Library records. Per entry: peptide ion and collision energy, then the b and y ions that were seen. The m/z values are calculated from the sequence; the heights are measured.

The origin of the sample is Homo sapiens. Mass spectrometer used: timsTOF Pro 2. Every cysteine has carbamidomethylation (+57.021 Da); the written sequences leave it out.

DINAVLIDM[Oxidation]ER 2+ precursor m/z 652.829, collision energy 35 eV
    343.161 ... 476 <b3>
    414.198 ... 503 <b4>
    451.197 ... 637 <y3>
    513.267 ... 315 <b5>
    566.224 ... 568 <y4>
    679.308 ... 558 <y5>
    792.392 ... 999 <y6>
    891.460 ... 540 <y7>
    962.498 ... 280 <y8>
    1076.541 ... 178 <y9>

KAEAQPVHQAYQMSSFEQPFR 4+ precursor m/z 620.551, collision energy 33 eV
    264.642 ... 452 <b5^2+>
    329.182 ... 55 <b3>
    419.240 ... 999 <y3>
    495.262 ... 583 <b9^2+>
    528.278 ... 308 <b5>
    530.780 ... 549 <b10^2+>
    547.299 ... 663 <y4>
    612.312 ... 347 <b11^2+>
    676.341 ... 611 <y5>
    724.399 ... 441 <b7>
    741.862 ... 469 <b13^2+>
    785.378 ... 649 <b14^2+>
    823.410 ... 222 <y6>
    861.458 ... 169 <b8>
    910.442 ... 436 <y7>
    966.949 ... 552 <b17^2+>
    997.474 ... 225 <y8>
    1060.553 ... 31 <b10>

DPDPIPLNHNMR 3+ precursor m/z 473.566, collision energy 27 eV
    213.087 ... 437 <b2>
    328.114 ... 360 <b3>
    336.156 ... 388 <y5^2+>
    420.202 ... 660 <y3>
    425.167 ... 240 <b4>
    441.224 ... 999 <y7^2+>
    497.766 ... 352 <y8^2+>
    538.251 ... 198 <b5>
    546.293 ... 553 <y9^2+>
    557.261 ... 259 <y4>
    557.270 ... 318 <b10^2+>
    603.806 ... 343 <y10^2+>
    635.304 ... 135 <b6>
    652.332 ... 329 <y11^2+>
    671.304 ... 313 <y5>
    748.388 ... 121 <b7>
    784.388 ... 180 <y6>
    881.441 ... 290 <y7>

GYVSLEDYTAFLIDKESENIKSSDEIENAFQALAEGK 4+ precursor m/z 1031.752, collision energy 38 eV
    221.092 ... 703 <b2>
    320.160 ... 599 <b3>
    404.214 ... 471 <y4>
    407.193 ... 636 <b4>
    517.298 ... 479 <y5>
    520.277 ... 363 <b5>
    524.775 ... 999 <y10^2+>
    588.335 ... 494 <y6>
    649.319 ... 509 <b6>
    716.394 ... 344 <y7>
    863.462 ... 397 <y8>
    1032.516 ... 494 <y19^2+>
    1048.542 ... 427 <y10>
    1177.585 ... 374 <y11>
    1417.666 ... 329 <b25^2+>

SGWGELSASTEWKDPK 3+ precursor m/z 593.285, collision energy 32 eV
    244.166 ... 556 <y2>
    388.162 ... 505 <b4>
    452.232 ... 577 <y7^2+>
    487.287 ... 508 <y4>
    517.204 ... 477 <b5>
    531.267 ... 999 <y9^2+>
    574.783 ... 587 <y10^2+>
    630.288 ... 330 <b6>
    631.325 ... 443 <y11^2+>
    673.367 ... 429 <y5>
    695.846 ... 594 <y12^2+>
    724.357 ... 807 <y13^2+>
    767.844 ... 601 <b14^2+>
    802.409 ... 508 <y6>
    817.396 ... 281 <y14^2+>
    845.907 ... 841 <y15^2+>
    903.457 ... 254 <y7>
    990.489 ... 323 <y8>
    1061.526 ... 79 <y9>
    1148.558 ... 350 <y10>

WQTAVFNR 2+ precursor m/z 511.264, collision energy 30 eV
    289.162 ... 576 <y2>
    416.193 ... 567 <b3>
    436.230 ... 558 <y3>
    606.336 ... 572 <y5>
    707.383 ... 999 <y6>
    847.410 ... 459 <b7>